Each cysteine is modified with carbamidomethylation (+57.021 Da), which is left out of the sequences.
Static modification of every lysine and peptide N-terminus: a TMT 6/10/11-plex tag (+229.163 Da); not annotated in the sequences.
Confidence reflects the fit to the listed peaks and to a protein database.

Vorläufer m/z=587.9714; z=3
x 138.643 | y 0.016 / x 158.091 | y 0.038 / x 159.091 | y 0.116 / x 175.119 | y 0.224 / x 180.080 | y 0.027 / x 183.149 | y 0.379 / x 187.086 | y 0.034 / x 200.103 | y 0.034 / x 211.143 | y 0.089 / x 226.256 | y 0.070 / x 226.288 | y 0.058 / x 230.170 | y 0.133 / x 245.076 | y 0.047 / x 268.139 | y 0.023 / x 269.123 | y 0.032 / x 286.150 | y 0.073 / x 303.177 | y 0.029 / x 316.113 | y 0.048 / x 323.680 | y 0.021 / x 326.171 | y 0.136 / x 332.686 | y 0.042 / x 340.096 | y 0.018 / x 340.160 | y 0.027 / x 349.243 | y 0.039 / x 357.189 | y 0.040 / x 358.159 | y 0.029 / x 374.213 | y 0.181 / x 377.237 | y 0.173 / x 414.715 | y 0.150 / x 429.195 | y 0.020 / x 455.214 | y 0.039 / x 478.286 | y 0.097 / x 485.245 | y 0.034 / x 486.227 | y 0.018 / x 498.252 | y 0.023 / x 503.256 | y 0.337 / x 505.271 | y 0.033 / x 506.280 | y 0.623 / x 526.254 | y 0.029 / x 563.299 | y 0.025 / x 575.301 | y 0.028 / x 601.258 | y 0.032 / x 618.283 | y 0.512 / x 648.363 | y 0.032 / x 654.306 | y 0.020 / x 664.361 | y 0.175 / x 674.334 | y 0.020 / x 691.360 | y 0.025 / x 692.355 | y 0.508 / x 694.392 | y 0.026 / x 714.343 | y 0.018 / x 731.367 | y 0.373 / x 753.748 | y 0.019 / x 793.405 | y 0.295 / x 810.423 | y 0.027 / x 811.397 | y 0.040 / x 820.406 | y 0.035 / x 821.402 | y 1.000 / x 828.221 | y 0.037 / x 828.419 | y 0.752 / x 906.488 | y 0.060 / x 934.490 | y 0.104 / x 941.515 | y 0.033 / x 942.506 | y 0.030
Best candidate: FEWELPLDEAQR [0.99]
Modifications: only the fixed ones
Calculated mass: 1760.8936 Da
Error: -0.7 ppm
Bonds covered: 11 of 11
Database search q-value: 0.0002
Stretches of unproven order: none
Interpreted peaks:
158.091,y_1-NH3
159.091,imm(W)
175.119,y_1
183.149,internal-LP-CO
200.103,internal-AQ
211.143,internal-LP
230.170,tag ion
245.076,internal-DE
286.150,y_2-NH3
303.177,y_2
316.113,internal-DEA
326.171,internal-PLD
349.243,a_1
357.189,y_3-NH3
358.159,internal-LDE
374.213,y_3
377.237,b_1
414.715,y_7++
429.195,internal-LDEA
455.214,internal-PLDE
478.286,a_2
485.245,y_4-H2O
486.227,y_4-NH3
503.256,y_4
506.280,b_2
601.258,y_5-NH3
618.283,y_5
654.306,internal-PLDEAQ
664.361,a_3
692.355,b_3
714.343,y_6-NH3
731.367,y_6
793.405,a_4
811.397,y_7-NH3
821.402,b_4
828.419,y_7
906.488,a_5
934.490,b_5

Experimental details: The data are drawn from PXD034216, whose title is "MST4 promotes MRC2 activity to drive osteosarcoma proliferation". The sample was prepared from Homo sapiens. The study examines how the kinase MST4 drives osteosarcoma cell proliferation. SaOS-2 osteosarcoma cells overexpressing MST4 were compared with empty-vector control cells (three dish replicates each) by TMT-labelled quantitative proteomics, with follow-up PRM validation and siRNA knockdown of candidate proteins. Sample details: strain: SaOS-2; material: osteosarcoma cells; tmt mix: MST4 overexpression and empty vector control, three replicates each. The protease here was trypsin. Fragmentation: HCD; instrument: Orbitrap Fusion.